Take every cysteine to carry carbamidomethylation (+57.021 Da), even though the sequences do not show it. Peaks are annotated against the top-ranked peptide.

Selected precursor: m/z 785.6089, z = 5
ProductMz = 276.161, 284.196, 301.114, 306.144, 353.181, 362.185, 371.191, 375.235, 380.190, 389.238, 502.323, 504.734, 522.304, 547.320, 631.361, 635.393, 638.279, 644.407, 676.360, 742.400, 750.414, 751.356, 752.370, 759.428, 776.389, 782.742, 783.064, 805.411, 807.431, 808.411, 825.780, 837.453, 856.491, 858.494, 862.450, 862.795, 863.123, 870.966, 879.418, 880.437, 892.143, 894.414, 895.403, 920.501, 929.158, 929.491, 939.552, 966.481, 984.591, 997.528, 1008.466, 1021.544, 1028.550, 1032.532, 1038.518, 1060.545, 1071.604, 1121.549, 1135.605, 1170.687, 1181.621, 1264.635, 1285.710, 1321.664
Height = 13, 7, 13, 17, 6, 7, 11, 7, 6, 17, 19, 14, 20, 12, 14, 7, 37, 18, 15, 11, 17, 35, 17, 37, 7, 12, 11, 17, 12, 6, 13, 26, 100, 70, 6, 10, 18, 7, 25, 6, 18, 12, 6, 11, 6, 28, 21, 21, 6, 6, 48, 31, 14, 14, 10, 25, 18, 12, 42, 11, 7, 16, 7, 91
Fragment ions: 644.41 = y6+ | 759.43 = y7+ +D | 856.49 = y8+ +P | 984.59 = y9+ +K | 1071.60 = y10+ +S | 1170.69 = y11+ +V | 1285.71 = y12+ +D | 750.41 = y14++ +DV | 870.97 = y16++ +QI | 920.50 = y17++ +V | 1181.62 = y21++ | 825.78 = y22+++ +I | 892.14 = y24+++ +AQ | 380.19 = b3+ +LHE | 638.28 = b5+ +EE | 751.36 = b6+ +I | 879.42 = b7+ +Q | 1008.47 = b8+ +E | 504.73 = b8++ | 1121.55 = b9+ +L | 742.40 = y7-NH3+ | 862.45 = y16-NH3++ | 362.19 = b3-H2O+ | 353.18 = internal EIQ-H2O | 371.19 = internal EIQ
Proposed sequence: LHEEEIQELQAQIQEQHVQIDVDVSKPDLTAALR at M+1 0.85
PTMs: none
Molecular formula: C169H276N48O59
Explained intensity: 41%
Backbone bonds with an ion: 19 of 33
Source protein: Vimentin (VIM, P08670)
Stretches of unproven order: L1-E3, A11-Q12, Q14-H17, Q19-I20, D21-V22, L29-R34

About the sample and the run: The biological source of the sample is Homo sapiens. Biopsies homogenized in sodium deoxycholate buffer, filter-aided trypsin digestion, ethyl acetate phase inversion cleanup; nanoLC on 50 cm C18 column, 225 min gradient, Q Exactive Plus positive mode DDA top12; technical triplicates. Conditions of this sample: material: colon mucosa biopsy; clinical group: rheumatoid arthritis, gastrointestinal healthy; method: label-free LC-MS/MS, Q Exactive Plus, positive DDA. The protease here was trypsin. The peptide ions were fragmented by HCD.